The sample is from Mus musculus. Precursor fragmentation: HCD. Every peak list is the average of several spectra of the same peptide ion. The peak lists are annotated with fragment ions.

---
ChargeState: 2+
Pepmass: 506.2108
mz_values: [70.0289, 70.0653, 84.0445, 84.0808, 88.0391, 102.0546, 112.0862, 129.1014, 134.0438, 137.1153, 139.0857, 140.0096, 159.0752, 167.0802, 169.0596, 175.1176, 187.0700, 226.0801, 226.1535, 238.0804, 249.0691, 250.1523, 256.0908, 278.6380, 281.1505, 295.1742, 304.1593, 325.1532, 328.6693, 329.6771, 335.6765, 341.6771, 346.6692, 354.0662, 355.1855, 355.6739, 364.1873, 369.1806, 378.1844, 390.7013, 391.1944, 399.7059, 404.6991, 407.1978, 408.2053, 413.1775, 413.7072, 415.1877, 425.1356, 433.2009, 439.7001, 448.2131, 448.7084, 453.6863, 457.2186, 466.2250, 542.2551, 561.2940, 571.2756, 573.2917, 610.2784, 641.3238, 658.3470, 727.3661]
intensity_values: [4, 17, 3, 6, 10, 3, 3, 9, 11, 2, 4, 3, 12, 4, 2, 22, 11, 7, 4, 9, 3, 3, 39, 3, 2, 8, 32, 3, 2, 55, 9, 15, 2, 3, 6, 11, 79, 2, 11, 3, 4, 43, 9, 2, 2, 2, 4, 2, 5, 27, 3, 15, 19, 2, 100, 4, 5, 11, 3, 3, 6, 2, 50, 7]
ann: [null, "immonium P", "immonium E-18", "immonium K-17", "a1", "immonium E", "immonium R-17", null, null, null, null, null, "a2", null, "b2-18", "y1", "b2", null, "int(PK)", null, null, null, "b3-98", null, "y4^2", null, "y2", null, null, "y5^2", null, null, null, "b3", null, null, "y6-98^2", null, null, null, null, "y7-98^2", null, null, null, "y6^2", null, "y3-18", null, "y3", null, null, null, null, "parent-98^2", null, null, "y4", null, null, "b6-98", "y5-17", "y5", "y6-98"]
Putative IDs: {"DAS[Phospho]PKEER": 0.99}
Mods: phosphorylation on S3; Stretches of unproven order: D1-A2